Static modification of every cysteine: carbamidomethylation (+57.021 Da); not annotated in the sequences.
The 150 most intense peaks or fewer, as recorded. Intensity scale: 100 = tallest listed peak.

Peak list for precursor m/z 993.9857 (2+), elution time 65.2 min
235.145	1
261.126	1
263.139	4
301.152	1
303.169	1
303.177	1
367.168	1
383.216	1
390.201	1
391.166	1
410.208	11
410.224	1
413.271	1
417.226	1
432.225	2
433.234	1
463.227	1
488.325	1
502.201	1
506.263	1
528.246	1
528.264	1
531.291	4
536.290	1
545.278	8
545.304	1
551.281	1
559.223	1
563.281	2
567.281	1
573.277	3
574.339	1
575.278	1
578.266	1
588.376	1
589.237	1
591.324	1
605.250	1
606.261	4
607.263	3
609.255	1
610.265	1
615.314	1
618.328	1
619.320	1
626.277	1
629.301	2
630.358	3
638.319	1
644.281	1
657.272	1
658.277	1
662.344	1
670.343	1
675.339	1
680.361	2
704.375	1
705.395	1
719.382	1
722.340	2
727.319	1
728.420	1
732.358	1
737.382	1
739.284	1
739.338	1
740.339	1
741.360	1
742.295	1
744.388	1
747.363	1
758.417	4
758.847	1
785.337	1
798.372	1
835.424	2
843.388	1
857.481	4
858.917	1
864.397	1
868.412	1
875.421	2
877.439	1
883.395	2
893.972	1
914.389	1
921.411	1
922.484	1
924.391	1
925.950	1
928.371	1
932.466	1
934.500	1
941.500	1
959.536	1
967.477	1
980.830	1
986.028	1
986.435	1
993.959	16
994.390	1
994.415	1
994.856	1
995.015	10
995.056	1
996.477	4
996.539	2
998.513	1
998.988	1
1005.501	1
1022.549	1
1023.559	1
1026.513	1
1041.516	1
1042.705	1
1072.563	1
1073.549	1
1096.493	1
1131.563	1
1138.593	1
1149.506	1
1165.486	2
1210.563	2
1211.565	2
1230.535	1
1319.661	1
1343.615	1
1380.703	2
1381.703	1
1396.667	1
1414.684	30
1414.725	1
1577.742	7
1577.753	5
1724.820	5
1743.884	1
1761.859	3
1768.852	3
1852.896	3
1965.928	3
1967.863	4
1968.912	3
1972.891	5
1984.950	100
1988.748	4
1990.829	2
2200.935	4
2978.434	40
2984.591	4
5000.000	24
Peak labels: 303.177 y2+ +QR, 432.225 y3+ +E, 531.291 y4+ +V, 630.358 y5+ +V, 758.417 y6+ +Q, 857.481 y7+ +V, 1073.549 y9+ +DT, 1414.684 y12+ +PED, 1577.742 y13+ +Y, 1724.820 y14+ +F, 263.139 b2+ +VY, 410.208 b3+ +F, 573.277 b4+ +Y, 914.389 b7+ +PED, 941.500 y8-NH3+, 1396.667 y12-H2O+, 235.145 a2+, 545.278 a4+, 657.272 int. PEDDTV, 658.277 int. PEDDTV isotope
Matches:
#1 VYFYPEDDTVQVVEQR [99%]
Calculated monoisotopic mass: 1985.9371 Da
Share of listed intensity explained: 21%
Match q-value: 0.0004
Measured neutral mass: 1985.957 Da
Order not fixed by the main ion series: V1-Y2, P5-D7, D8-T9, Q15-R16

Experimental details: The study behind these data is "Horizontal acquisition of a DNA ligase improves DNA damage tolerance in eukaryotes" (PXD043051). Sample organism: Adineta vaga. Sample details: material: whole animal soluble protein extract. Enzyme used for proteolysis: trypsin. Tandem mass spectra were obtained on timsTOF Pro.